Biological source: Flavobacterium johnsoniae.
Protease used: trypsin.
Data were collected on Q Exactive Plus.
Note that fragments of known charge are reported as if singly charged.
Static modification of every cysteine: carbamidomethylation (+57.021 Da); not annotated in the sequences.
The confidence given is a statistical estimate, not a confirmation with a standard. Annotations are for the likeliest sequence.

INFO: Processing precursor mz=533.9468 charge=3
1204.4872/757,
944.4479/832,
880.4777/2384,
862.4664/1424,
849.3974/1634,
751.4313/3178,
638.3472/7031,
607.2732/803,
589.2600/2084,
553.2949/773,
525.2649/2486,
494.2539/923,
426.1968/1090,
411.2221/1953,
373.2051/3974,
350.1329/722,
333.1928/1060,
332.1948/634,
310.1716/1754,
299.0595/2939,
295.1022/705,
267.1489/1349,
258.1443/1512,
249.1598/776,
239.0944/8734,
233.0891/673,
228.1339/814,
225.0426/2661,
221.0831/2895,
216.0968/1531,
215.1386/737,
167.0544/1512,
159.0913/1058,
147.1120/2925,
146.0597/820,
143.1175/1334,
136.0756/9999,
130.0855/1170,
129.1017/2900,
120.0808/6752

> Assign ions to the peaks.
y1+ +K	147.1120
y2+ +Y	310.1716
y3+ +T	411.2221
y4+ +N	525.2649
y5+ +L	638.3472
y6+ +I	751.4313
y7+ +E	880.4777
b2+ +EK	258.1443
b5+ +ADY	607.2732
b7+ +LE	849.3974
y1-H2O+	129.1017
y1-NH3+	130.0855
y7-H2O+	862.4664
b4-H2O+	426.1968
b5-H2O+	589.2600
int NT	216.0968
int LN	228.1339
int ADY	350.1329
imm Y	136.0756

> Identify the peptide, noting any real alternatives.
EKADYLEILNTYK
Chance of being right: 99%
Other candidates: none close

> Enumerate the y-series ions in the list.
y1, y2, y3, y4, y5, y6 and y7.

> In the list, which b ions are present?
b2, b5 and b7.